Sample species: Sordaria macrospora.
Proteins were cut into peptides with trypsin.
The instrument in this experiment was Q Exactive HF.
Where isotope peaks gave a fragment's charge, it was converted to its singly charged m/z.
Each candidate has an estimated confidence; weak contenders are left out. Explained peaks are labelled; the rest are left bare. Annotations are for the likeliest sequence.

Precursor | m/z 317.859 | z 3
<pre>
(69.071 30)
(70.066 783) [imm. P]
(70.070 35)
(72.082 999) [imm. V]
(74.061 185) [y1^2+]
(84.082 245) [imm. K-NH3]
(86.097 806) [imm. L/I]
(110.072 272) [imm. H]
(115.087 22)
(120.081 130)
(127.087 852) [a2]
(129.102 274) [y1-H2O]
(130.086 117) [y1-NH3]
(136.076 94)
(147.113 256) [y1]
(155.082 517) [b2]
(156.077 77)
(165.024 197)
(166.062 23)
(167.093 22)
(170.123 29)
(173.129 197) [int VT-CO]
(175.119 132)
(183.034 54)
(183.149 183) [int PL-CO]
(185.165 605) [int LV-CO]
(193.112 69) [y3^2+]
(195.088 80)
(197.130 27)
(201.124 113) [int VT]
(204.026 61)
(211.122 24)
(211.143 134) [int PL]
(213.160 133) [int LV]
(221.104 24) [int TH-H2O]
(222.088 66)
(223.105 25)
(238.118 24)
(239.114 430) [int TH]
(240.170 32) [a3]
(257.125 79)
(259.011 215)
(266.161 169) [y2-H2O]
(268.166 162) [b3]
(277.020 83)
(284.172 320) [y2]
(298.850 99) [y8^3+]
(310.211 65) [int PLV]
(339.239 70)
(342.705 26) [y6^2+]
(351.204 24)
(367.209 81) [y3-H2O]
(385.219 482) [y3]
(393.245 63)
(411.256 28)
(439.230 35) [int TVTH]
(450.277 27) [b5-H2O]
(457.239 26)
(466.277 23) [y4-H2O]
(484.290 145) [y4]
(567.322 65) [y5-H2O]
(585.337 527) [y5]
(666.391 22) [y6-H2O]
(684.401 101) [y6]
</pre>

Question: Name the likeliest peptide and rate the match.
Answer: {"GPLVTVTHK": "99%"}